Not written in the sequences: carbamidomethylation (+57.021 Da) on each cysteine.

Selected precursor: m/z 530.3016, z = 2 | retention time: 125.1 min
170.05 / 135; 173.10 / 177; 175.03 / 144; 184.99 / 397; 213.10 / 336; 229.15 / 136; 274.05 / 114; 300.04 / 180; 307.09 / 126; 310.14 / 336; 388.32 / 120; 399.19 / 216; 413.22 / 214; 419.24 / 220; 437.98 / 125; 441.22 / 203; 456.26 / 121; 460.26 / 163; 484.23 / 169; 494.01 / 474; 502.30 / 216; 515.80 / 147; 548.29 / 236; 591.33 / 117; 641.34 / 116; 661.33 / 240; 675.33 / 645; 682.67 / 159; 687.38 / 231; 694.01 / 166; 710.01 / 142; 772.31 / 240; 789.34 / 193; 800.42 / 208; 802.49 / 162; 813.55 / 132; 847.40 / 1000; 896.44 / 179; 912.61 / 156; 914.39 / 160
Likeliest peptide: VLGEIELMR (almost certain, 99%)
Precursor error: +8.7 ppm
Share of listed intensity explained: 32%
Bond coverage: 5 of 8
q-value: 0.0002
Fragment assignments:
175.03 y1
184.99 a2
213.10 b2
399.19 b4
419.24 y3
548.29 y4
641.34 b6
661.33 y5
847.40 y7

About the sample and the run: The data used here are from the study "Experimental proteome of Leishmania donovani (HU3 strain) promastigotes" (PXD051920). The sample is from Leishmania donovani. Mid-log promastigotes lysed in SDS/urea buffer; S-Trap trypsin digestion or short-run SDS-PAGE in-gel digestion with trypsin or chymotrypsin; C18 desalting; nanoLC (180 min gradient, C18) on LTQ-Orbitrap Velos Pro, top-20 DDA with dynamic exclusion. The sample: strain: HU3; material: promastigote cells; time: mid-logarithmic growth phase; medium: RPMI with 10% fetal bovine serum and hemin. The digest was prepared with trypsin. MS instrument: LTQ Orbitrap Velos. Fragment tolerance: 0.5 m/z.